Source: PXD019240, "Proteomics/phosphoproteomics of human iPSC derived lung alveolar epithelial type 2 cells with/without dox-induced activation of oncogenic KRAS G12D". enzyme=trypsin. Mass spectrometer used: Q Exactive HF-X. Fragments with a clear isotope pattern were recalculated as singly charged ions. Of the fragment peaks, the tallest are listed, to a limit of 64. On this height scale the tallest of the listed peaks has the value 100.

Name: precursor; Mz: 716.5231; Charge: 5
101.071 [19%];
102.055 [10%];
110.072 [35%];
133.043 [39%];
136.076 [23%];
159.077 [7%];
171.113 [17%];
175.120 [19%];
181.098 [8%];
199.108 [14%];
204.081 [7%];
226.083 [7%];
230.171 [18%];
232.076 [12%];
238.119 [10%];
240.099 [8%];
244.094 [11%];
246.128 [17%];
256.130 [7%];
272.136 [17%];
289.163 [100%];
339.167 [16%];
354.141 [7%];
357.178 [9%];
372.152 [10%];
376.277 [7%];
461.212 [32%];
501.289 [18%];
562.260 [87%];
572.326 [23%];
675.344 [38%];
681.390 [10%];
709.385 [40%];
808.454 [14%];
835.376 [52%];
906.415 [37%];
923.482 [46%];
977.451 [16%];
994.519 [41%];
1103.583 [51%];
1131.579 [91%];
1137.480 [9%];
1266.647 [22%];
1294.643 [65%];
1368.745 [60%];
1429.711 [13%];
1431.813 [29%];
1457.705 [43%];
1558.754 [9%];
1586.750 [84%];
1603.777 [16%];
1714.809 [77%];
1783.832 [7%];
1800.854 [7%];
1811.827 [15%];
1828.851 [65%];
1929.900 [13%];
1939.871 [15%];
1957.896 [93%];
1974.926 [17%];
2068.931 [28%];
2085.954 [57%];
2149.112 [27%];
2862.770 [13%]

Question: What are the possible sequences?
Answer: (tmt)-AAEAHVDAHYYEQNEQPTGTC(cam)AAC(cam)ITGDNR
Conf.: 99%
Next best: n/a

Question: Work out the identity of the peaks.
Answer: 175.120 = y_1, 289.163 = y_2, 461.212 = y_4, 562.260 = y_5, 675.344 = y_6, 835.376 = y_7, 906.415 = y_8, 977.451 = y_9, 1137.480 = y_10, 501.289 = b_3, 572.326 = b_4, 709.385 = b_5, 808.454 = b_6, 923.482 = b_7, 994.519 = b_8, 1131.579 = b_9, 1294.643 = b_10, 1457.705 = b_11, 1586.750 = b_12, 1714.809 = b_13, 1828.851 = b_14, 1957.896 = b_15, 2085.954 = b_16, 272.136 = y_2-NH3, 1811.827 = b_14-NH3, 1939.871 = b_15-H2O, 2068.931 = b_16-NH3, 681.390 = a_5, 1103.583 = a_9, 1266.647 = a_10, 1429.711 = a_11, 1558.754 = a_12, 1800.854 = a_14, 1929.900 = a_15, 159.077 = TG internal, 171.113 = PT-CO internal, 181.098 = PT-H2O internal, 199.108 = PT internal, 204.081 = C(cam)A-CO internal, 226.083 = NE-H2O internal, 232.076 = C(cam)A internal, 238.119 = PTG-H2O internal, 244.094 = NE internal, 256.130 = PTG internal, 354.141 = EQN-H2O internal, 357.178 = PTGT internal, 372.152 = EQN internal, 101.071 = Imm-Q, 102.055 = Imm-E, 110.072 = Imm-H, 133.043 = Imm-C(cam), 136.076 = Imm-Y, 230.171 = intact tag